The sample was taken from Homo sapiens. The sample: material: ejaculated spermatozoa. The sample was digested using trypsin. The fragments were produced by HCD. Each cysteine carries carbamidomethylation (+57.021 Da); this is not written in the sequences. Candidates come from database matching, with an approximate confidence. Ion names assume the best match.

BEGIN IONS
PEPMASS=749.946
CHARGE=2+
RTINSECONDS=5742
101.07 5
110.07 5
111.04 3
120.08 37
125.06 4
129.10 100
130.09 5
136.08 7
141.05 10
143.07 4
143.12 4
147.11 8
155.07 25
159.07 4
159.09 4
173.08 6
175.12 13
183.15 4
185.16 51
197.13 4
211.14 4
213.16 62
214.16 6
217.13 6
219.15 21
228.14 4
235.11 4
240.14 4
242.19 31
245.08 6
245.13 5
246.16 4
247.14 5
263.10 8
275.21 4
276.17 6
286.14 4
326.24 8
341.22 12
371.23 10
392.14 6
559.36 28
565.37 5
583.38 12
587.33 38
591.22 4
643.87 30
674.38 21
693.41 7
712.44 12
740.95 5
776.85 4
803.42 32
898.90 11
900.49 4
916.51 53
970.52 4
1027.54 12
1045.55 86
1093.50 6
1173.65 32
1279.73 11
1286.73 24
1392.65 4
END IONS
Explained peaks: 175.12 = y1, 185.16 = a2, 213.16 = b2, 242.19 = internal LK, 245.08 = internal ED, 246.16 = y2, 326.24 = b3, 371.23 = internal LKE, 559.36 = y5, 565.37 = b5-H2O, 583.38 = b5, 587.33 = y10²⁺, 643.87 = y11²⁺, 674.38 = y6, 693.41 = y12²⁺, 740.95 = parent-H2O²⁺, 803.42 = y7, 916.51 = y8, 1027.54 = y9-H2O, 1045.55 = y9, 1173.65 = y10, 1286.73 = y11
Sequence: IVLKELEDSLLAR (0.99)
Chemical formula: C67H119N17O21 | Calculated mass: 1497.8766 Da | Explained intensity: 59% | Cleavages seen: 10 of 12 | Source protein: Dynein axonemal heavy chain 17 (DNAH17, Q9UFH2) | Precursor neutral mass: 1497.877 Da | Order not shown by the fragments: S9-L11